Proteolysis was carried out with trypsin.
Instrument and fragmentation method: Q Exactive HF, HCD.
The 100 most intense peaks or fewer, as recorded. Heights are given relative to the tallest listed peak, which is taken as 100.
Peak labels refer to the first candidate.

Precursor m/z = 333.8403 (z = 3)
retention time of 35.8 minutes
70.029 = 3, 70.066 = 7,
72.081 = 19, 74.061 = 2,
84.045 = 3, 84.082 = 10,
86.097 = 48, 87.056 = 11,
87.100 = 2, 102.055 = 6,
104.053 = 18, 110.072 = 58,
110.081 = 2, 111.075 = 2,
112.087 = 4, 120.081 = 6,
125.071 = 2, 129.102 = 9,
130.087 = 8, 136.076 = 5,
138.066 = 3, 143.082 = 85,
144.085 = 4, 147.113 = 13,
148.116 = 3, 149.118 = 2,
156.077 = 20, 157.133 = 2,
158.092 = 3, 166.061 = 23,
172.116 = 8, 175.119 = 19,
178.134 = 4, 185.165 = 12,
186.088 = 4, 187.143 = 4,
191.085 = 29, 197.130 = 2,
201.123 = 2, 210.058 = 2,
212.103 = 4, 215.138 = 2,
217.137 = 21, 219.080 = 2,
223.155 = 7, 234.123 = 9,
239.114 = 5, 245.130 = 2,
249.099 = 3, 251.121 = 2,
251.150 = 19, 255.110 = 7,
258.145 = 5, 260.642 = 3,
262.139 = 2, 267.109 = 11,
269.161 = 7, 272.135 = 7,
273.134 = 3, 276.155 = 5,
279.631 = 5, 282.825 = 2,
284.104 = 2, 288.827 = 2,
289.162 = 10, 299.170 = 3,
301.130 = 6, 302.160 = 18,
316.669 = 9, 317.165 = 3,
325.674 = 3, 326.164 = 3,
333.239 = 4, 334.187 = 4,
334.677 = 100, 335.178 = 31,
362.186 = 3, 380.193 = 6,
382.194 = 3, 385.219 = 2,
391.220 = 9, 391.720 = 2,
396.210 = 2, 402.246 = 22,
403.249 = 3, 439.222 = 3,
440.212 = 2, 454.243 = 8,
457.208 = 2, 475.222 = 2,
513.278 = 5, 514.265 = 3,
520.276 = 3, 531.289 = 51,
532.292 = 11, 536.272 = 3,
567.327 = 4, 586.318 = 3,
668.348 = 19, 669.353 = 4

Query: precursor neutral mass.
The neutral mass is 998.499 Da, from (m/z − 1.00728) × 3.

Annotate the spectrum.
84.045 [imm E-H2O]; 86.097 [imm L/I]; 87.056 [imm N]; 87.100 [imm L/I 13C]; 102.055 [imm E]; 104.053 [imm M]; 110.072 [imm H]; 111.075 [imm H 13C]; 112.087 [imm R-NH3]; 158.092 [y1-NH3]; 175.119 [y1]; 191.085 [a2]; 219.080 [b2]; 272.135 [y2-NH3]; 289.162 [y2]; 325.674 [y5-H2O^2]; 326.164 [y5-NH3^2]; 362.186 [internal IHE-H2O]; 380.193 [internal IHE]; 382.194 [internal MIH]; 385.219 [y3-NH3]; 391.220 [y6^2]; 391.720 [y6^2 13C]; 402.246 [y3]; 403.249 [y3 13C]; 513.278 [y4-H2O]; 514.265 [y4-NH3]; 531.289 [y4]; 532.292 [y4 13C]; 668.348 [y5]; 669.353 [y5 13C]

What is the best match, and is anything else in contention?
SMIHELNR
Est. probability: 99%